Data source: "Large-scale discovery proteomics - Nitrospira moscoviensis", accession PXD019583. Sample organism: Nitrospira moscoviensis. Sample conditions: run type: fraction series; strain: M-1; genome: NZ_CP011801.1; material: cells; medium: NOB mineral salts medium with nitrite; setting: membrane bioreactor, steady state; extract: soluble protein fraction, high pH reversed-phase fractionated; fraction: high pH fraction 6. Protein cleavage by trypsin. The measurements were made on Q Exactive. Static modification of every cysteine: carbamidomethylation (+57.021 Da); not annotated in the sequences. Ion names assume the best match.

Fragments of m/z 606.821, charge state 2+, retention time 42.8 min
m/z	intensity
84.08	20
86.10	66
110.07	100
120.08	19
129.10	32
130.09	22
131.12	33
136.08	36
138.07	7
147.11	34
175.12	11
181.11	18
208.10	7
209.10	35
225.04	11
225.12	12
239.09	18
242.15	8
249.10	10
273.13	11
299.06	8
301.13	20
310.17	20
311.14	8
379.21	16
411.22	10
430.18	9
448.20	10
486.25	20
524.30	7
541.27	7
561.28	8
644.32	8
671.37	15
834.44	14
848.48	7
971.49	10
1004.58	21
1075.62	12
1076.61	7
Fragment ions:
84.08: imm. K-17
86.10: imm. L/I
110.07: imm. H
120.08: imm. F
129.10: y1-18
130.09: y1-17
136.08: imm. Y
147.11: y1
225.12: b2-17
242.15: b2
273.13: HY-28 internal
301.13: HY internal
310.17: y2
311.14: YF internal
379.21: b3
411.22: y3
448.20: HYF internal
486.25: y7(2+)
524.30: y4
541.27: y8-18(2+)
561.28: HYFL internal
671.37: y5
834.44: y6
971.49: y7
Candidates:
1. LQHYFLTYK (99%)
Calculated monoisotopic mass: 1211.6339 Da
Explained intensity: 70%
Cleavages seen: 7 of 8
Protein's organism: Nitrospira moscoviensis
Observed mass: 1211.627 Da
Residues the ladder does not order: L1-Q2